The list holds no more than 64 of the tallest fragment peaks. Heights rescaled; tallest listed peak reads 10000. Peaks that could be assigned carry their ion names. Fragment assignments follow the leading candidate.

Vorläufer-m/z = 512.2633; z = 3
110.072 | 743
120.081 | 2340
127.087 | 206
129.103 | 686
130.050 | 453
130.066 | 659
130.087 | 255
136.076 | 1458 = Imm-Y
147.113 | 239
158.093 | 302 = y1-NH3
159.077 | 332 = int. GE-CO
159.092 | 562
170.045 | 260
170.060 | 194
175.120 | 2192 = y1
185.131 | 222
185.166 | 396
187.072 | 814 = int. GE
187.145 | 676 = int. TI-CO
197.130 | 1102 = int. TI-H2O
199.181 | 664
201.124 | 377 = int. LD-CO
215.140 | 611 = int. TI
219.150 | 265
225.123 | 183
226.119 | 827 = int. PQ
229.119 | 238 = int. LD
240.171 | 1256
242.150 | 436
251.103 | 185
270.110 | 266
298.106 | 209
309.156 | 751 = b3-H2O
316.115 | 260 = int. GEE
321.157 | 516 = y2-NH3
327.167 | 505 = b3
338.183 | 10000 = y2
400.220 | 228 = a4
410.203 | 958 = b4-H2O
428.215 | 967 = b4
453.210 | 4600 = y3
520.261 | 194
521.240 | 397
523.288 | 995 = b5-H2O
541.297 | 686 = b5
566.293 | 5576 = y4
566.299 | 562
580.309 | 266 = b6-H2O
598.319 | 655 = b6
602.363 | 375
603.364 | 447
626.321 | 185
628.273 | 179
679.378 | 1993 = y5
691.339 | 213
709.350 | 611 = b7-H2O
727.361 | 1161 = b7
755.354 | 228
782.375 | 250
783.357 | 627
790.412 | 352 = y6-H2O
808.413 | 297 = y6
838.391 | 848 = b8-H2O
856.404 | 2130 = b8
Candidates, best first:
1) TPQTIGEELLDYR 0.99
Mods: none
Chemical formula: C67H107N17O24
Error: +0.4 ppm
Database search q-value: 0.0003

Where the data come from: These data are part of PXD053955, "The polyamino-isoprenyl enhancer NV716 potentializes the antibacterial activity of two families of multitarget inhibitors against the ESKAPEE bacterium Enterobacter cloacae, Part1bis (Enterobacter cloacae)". Biological source: Enterobacter cloacae. Experimental condition: strain: ATCC 23355; material: cell lysate; extract: streptavidin enrichment of click-labelled proteins. The enzyme used for digestion was trypsin. Acquired on Q Exactive Plus. Fragment peaks have been charge-reduced to 1+ wherever their charge could be determined.